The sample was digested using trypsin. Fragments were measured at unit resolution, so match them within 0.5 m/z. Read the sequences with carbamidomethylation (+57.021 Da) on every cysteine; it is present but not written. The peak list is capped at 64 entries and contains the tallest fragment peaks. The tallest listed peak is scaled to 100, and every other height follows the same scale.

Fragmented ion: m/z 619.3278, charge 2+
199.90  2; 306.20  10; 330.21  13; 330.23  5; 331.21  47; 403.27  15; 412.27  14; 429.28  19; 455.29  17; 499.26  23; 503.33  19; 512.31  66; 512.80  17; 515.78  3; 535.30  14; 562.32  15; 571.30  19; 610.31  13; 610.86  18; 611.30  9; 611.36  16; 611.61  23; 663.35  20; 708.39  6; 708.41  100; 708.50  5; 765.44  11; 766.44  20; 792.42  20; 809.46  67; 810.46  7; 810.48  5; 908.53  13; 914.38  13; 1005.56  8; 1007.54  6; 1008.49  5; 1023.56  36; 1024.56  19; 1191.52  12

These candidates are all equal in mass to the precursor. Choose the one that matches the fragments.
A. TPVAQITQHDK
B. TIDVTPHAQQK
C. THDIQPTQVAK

Option: B; peptide: TIDVTPHAQQK. Ion types: b and y; matched: 1 for A, 10 for B and 0 for C.

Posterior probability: 99%
Marked peaks: y6 at 708.41 | y7 at 809.46 | y9 2+ or b5-H2O at 512.31 | y9 at 1023.56 | y7-NH3 at 792.42 | y9-H2O 2+ at 503.33 | b4 at 429.28 | y9 13C at 1024.56 | y5 at 611.36 | y3 at 403.27 | b4-NH3 at 412.27 | y8 at 908.53 | b3 at 330.21 | precursor-H2O 2+ at 610.31 | y5 2+ at 306.20 | y9-H2O at 1005.56 | y7 13C at 810.46